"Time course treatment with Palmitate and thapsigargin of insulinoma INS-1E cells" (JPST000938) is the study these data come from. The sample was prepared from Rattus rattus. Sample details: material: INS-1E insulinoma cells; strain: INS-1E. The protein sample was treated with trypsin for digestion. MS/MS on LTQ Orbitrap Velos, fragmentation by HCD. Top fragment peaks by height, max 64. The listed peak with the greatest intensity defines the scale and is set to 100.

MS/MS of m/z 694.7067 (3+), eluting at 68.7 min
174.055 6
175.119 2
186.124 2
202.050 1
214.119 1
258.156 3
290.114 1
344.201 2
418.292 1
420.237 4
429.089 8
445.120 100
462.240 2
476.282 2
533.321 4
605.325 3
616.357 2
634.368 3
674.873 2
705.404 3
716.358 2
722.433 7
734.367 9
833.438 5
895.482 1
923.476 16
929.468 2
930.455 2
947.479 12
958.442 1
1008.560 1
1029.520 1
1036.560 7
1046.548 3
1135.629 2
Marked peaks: 175.12 (y1+), 476.28 (y4+), 605.33 (y5+), 734.37 (y6+), 833.44 (y7+), 947.48 (y8+), 1046.55 (y9+), 420.24 (b1+), 533.32 (b2+), 634.37 (b3+), 705.40 (b4+), 923.48 (b5+), 1036.56 (b6+), 1135.63 (b7+), 258.16 (y2-H2O+), 186.12 (y3-H2O++), 716.36 (y6-H2O+), 929.47 (y8-H2O+), 930.46 (y8-NH3+), 1029.52 (y9-NH3+), 616.36 (b3-H2O+), 895.48 (a5+), 1008.56 (a6+)
Top candidate: [iTRAQ8plex]-DITAW[Dioxidation]LVNVEESLTR, probability 0.90
Modified residues: an iTRAQ 8-plex tag on the N-terminus and dioxidation on W5
Calculated mass: 2081.0948 Da
Error: +1.7 ppm
Bonds covered: 12 of 14
Measured neutral mass: 2081.098 Da